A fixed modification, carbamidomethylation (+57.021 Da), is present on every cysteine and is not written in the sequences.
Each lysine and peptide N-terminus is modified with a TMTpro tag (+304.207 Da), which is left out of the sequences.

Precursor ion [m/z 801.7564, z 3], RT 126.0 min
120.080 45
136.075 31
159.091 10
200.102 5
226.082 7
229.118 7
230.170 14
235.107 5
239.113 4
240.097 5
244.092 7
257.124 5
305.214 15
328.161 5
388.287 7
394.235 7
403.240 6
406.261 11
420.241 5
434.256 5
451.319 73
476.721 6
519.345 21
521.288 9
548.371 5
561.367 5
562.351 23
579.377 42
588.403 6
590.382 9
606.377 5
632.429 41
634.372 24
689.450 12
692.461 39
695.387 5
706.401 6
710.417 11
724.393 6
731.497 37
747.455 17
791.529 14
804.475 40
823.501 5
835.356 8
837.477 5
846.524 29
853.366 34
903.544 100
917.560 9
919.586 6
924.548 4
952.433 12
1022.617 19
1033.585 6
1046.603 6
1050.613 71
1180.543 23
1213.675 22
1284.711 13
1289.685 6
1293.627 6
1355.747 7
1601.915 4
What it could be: {"DCGTDVLDLWTLMQK": "99%"}
Molecular formula: C93[13C]14H173N21[15N]4O32S2
Calculated mass: 2402.2471 Da
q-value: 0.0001
Protein: Isoamyl acetate-hydrolyzing esterase 1 homolog (Iah1, Q9DB29)
Explained peaks: 451.319 [y1], 579.377 [y2], 710.417 [y3], 823.501 [y4], 924.548 [y5], 420.241 [b1], 853.366 [b5], 952.433 [b6], 1180.543 [b8], 1293.627 [b9], 561.367 [y2-H2O], 562.351 [y2-NH3], 835.356 [b5-H2O], 159.091 [imm(W)], 305.214 [intact tag]
Probably co-isolated: TLLVDGFYAAQQVLQK, charge 3, m/z 801.47; its peaks: 519.345 [b2], 632.429 [b3], 692.461 [y3], 731.497 [b4], 791.529 [y4], 846.524 [b5], 903.544 [b6], 919.586 [y5], 1050.613 [b7], 1213.675 [b8], 1284.711 [b9], 1355.747 [b10]

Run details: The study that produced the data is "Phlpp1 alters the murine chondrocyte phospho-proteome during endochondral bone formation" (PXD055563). The material is from Mus musculus. Sample details: material: chondrocytes; extract: total protein (unenriched); fraction: 10. Protease used: trypsin. The instrument was Orbitrap Fusion Lumos.